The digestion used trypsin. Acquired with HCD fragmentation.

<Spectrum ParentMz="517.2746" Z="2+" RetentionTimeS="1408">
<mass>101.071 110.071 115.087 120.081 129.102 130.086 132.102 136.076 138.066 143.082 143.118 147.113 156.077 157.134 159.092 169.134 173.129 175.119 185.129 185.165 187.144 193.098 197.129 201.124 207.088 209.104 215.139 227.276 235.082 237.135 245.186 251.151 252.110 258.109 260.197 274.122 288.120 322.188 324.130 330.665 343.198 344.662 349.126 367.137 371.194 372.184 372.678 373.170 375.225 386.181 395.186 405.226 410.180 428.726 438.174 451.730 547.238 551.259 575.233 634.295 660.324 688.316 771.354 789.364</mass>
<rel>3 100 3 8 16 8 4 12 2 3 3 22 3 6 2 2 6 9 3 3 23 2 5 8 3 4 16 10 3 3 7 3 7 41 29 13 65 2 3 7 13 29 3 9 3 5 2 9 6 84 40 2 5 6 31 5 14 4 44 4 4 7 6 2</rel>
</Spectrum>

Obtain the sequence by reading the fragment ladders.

For precursor m/z 517.2746 and charge 2+: neutral mass 1032.535 Da.

In the b series, reading runs from the N-terminus and begins at a proton (1.007):
b2 252.110: +251.103 = tentatively H + N, order unknown
b3 367.137: +115.027 = D
b4 438.174: +71.037 = A
b5 575.233: +137.059 = H
b6 688.316: +113.083 = L/I
b7 789.364: +101.048 = T
Taking water and the last b ion from MH+ leaves 226.17 = tentatively L/I + L/I

Result: [251.103]DAHLT[226.17], incomplete where a mass is shown. I and L are not distinguished.

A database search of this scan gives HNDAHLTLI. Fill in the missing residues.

Gap 251.103 -> HN (251.102)
Gap 226.17 -> LI (226.168)
Its calculated mass is 1032.535 Da, and the precursor gives 1032.535.

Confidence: confident
What each peak is: 132.102 = y1 | 245.186 = y2 | 252.110 = b2 | 367.137 = b3 | 438.174 = b4 | 575.233 = b5 | 288.120 = b5^2 | 688.316 = b6 | 344.662 = b6^2 | 789.364 = b7 | 395.186 = b7^2 | 451.730 = b8^2 | 235.082 = b2-NH3 | 349.126 = b3-H2O | 771.354 = b7-H2O | 386.181 = b7-H2O^2 | 410.180 = a4 | 547.238 = a5 | 660.324 = a6 | 187.144 = internal LT-CO | 197.129 = internal LT-H2O | 209.104 = internal AH | 215.139 = internal LT | 251.151 = internal HL | 322.188 = internal AHL | 324.130 = internal DAH | 110.071 = Imm-H